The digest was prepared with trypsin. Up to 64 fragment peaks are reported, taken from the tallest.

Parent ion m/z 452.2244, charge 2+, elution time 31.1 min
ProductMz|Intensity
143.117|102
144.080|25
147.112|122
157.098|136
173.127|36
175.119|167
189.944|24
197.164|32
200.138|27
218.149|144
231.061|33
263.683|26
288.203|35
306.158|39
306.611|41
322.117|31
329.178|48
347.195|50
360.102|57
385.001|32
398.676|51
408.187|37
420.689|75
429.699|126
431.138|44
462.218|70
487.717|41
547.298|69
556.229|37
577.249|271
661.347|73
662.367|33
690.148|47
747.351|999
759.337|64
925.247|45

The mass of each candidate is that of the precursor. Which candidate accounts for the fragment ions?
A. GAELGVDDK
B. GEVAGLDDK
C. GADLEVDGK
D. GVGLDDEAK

GVGLDDEAK, choice D. Matched b and y ions stand at 1 for A, 1 for B, 1 for C and 7 for D.

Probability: 99%
Assigned peaks:
  147.112 y1
  157.098 b2
  200.138 y2-H2O
  218.149 y2
  231.061 internal DD
  329.178 y3-H2O
  347.195 y3
  360.102 internal DDE
  431.138 internal DDEA
  462.218 y4
  577.249 y5
  747.351 y7